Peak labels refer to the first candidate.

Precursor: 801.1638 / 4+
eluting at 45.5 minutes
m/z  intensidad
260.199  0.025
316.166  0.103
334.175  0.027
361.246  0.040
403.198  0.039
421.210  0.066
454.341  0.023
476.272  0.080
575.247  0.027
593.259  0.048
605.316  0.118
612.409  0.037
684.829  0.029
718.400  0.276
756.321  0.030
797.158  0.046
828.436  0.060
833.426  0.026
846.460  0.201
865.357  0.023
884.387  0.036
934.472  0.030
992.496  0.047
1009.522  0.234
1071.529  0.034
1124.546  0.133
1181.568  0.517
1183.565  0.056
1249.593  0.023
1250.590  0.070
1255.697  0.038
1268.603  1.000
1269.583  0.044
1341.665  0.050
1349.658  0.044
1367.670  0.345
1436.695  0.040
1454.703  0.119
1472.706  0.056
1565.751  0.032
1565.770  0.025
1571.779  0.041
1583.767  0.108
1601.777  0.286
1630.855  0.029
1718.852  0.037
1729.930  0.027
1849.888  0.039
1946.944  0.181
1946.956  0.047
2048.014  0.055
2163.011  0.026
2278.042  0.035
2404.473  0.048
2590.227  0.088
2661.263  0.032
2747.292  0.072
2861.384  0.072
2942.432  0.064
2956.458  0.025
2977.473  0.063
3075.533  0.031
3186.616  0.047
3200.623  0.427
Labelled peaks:
260.199  y2
833.426  y7
934.472  y8
1071.529  y9
1341.665  y12
1472.706  y13
1571.779  y14
1718.852  y15
1849.888  y16
1946.944  y17
2048.014  y18
2163.011  y19
2278.042  y20
2590.227  y23
2661.263  y24
2861.384  y26
454.341  b4
612.409  b6
1255.697  b12
1630.855  b15
1729.930  b16
2942.432  b27
1454.703  y13-H2O
2956.458  y27-H2O
Assignment: KVILSAPSKDDTPMFVMGVNHTELTDDIK [secure]
Mods: none | Elemental formula: C140H229N35O46S2 | Intensity explained: 19% | Cleavages seen: 17 of 28 | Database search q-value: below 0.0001 | Source protein: Glyceraldehyde-3-phosphate dehydrogenase (gap, A0A3M7L5I1) | Residues: 117-145 | Organism: Chryseobacterium nematophagum | Precursor neutral mass: 3200.626 Da

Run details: Sample: Chryseobacterium nematophagum. Recorded for this sample: material: culture supernatant (secreted proteins); time: overnight culture; extract: TCA precipitation. Proteolytic enzyme: trypsin. Source instrument: timsTOF HT.